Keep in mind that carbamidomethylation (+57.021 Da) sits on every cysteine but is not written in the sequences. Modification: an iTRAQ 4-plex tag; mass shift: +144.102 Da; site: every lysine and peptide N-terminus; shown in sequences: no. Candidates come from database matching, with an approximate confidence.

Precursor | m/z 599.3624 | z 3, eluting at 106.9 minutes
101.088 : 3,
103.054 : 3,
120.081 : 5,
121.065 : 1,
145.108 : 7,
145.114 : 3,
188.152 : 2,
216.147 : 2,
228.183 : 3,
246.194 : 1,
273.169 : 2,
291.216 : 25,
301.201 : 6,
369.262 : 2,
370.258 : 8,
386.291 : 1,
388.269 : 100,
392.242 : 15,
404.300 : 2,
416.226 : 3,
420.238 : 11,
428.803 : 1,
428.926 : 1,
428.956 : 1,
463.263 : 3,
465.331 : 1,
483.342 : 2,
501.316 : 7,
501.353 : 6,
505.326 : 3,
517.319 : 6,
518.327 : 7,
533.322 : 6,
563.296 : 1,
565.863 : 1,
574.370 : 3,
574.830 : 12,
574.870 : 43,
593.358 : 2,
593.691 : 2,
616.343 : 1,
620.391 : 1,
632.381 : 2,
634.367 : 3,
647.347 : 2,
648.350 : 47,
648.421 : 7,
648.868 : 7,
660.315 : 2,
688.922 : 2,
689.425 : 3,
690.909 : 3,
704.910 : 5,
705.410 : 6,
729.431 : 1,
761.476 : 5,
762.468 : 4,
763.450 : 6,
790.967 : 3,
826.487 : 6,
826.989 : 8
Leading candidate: AGFLDLKDFLPK - 99%
Mods: only the fixed ones
Calculated monoisotopic mass: 1795.0609 Da
Share of listed intensity explained: 82%
Bonds covered: 11 of 11
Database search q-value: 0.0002
Protein's organism: Homo sapiens
Residues the ladder does not order: none
Identified fragments:
120.081,imm F
145.108,intact tag
188.152,a1
216.147,b1
273.169,b2
291.216,y1
370.258,y2-H2O
386.291,LK internal
388.269,y2
392.242,a3
420.238,b3
483.342,y3-H2O
501.316,DLK internal
501.353,y3
505.326,a4
517.319,b7++
518.327,y6++
533.322,b4
565.863,y7-H2O++
574.830,b8++
574.870,y7++
593.358,precursor-H2O+++
593.691,precursor-NH3+++
616.343,DLKD internal
632.381,y8++
648.350,b5
648.421,y4
688.922,y9++
689.425,y9++ 13C
704.910,b10++
705.410,b10++ 13C
763.450,y5
790.967,y11++

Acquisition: Sample source (organism): Homo sapiens. Pooled tissue disrupted in liquid nitrogen, lysed in 0.5% SDS/100 mM TEAB, BCA assay; serum pooled and depleted with MARS-14 column; iTRAQ labelling; LC-MS/MS on LTQ Orbitrap. The sample: material: brain vessel tissue; groups in itraq mix: control and three intracranial aneurysm subgroups (pooled). Proteins were cut into peptides with trypsin. Fragmentation by HCD; spectra measured on LTQ Orbitrap.